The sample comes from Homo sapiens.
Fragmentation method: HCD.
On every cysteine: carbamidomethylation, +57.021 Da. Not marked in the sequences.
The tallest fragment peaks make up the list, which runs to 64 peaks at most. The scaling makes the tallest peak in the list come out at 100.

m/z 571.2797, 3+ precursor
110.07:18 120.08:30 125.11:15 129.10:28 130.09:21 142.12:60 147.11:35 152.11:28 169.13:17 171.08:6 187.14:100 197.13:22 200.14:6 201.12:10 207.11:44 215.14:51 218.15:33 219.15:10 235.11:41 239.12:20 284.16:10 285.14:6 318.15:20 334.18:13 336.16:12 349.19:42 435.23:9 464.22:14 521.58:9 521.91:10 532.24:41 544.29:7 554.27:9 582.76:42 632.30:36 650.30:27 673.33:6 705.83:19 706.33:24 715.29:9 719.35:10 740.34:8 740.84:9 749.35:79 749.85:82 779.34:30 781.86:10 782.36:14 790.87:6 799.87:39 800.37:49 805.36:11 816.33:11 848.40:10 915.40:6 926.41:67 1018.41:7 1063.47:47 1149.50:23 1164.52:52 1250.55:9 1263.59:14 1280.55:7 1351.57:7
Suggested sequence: LTSFVTHFEWDMAK
Probability correct: 0.99
PTMs: none
Calculated monoisotopic mass: 1710.8076 Da
Precursor error: +5.7 ppm
Cleavages seen: 13 of 13
Protein's organism: Homo sapiens
Measured neutral mass: 1710.817 Da
Residues the ladder does not order: none
Fragment assignments:
110.07 18 immonium H
120.08 30 immonium F
125.11 15 unknown
129.10 28 y1-H2O
130.09 21 y1-NH3
142.12 60 unknown
147.11 35 y1
152.11 28 unknown
169.13 17 unknown
171.08 6 unknown
187.14 100 a2
197.13 22 b2-H2O
200.14 6 y2-H2O
201.12 10 y2-NH3
207.11 44 int SF-CO
215.14 51 b2
218.15 33 y2
219.15 10 unknown
235.11 41 int SF
239.12 20 int TH
284.16 10 b3-H2O
285.14 6 int HF
318.15 20 int TSF-H2O
334.18 13 int SFV
336.16 12 int TSF
349.19 42 y3
435.23 9 int TSFV
464.22 14 y4
521.58 9 unknown
521.91 10 unknown
532.24 41 y8 2+
544.29 7 unknown
554.27 9 unknown
582.76 42 y9 2+
632.30 36 y10 2+
650.30 27 y5
673.33 6 unknown
705.83 19 y11 2+
706.33 24 y11 2+ isotope
715.29 9 unknown
719.35 10 unknown
740.34 8 y12-H2O 2+
740.84 9 y12-H2O 2+ isotope
749.35 79 y12 2+
749.85 82 y12 2+ isotope
779.34 30 y6
781.86 10 unknown
782.36 14 unknown
790.87 6 y13-H2O 2+
799.87 39 y13 2+
800.37 49 y13 2+ isotope
805.36 11 unknown
816.33 11 unknown
848.40 10 unknown
915.40 6 unknown
926.41 67 y7
1018.41 7 unknown
1063.47 47 y8
1149.50 23 unknown
1164.52 52 y9
1250.55 9 unknown
1263.59 14 y10
1280.55 7 unknown
1351.57 7 unknown